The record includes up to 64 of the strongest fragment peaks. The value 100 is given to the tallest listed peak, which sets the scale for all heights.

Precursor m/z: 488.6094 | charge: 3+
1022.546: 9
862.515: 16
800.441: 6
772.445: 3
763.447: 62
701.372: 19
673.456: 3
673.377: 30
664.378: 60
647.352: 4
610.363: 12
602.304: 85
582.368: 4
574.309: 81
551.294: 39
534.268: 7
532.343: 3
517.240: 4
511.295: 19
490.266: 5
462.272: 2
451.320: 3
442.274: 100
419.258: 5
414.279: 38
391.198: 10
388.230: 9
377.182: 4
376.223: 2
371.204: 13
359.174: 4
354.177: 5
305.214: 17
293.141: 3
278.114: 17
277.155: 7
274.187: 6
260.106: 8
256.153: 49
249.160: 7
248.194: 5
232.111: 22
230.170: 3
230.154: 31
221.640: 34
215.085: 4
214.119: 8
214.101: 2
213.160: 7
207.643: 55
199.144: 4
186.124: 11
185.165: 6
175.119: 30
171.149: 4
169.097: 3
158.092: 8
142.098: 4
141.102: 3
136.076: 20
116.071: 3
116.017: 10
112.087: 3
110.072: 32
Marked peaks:
110.072,imm. H
112.087,imm. R-NH3
136.076,imm. Y
158.092,y1-NH3
171.149,int(VV-CO)
175.119,y1
185.165,int(VL-CO)
186.124,int(NV-CO)
199.144,int(VV)
213.160,int(VL)
214.119,int(NV)
221.640,b1++
232.111,int(C[Carbamidomethyl]V-CO)
249.160,int(LY-CO)
260.106,int(C[Carbamidomethyl]V)
274.187,y2
277.155,int(LY)
278.114,int(YN)
305.214,intact tag
359.174,int(C[Carbamidomethyl]VV)
371.204,y3-NH3
376.223,int(VLY)
377.182,int(YNV)
388.230,y3
391.198,int(LYN)
414.279,a1
442.274,b1
490.266,int(VLYN)
534.268,y4-NH3
551.294,y4
574.309,a2
602.304,b2
647.352,y5-NH3
664.378,y5
673.377,a3
701.372,b3
763.447,y6
772.445,a4
800.441,b4
862.515,y7
1022.546,y8
Candidates: {"[TMTpro]-HC[Carbamidomethyl]VVLYNVR": 0.99}
Modifications: a TMTpro tag on the N-terminus and carbamidomethylation on C2
Chemical formula: C59[13C]7H107N17[15N]2O16S
Calculated monoisotopic mass: 1462.8039 Da
Mass error: +1.7 ppm
Bond coverage: 8 of 8
Organism: Python bivittatus
Measured neutral mass: 1462.806 Da

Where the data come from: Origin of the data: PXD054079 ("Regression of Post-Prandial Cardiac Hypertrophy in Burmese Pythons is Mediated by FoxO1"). Taxon: Python bivittatus. The sample: material: heart ventricle tissue; mixed: pooled feeding timepoints (TMT multiplex). Digestion protease: trypsin. Instrument = Q Exactive HF-X. Fragment peaks have been charge-reduced to 1+ wherever their charge could be determined.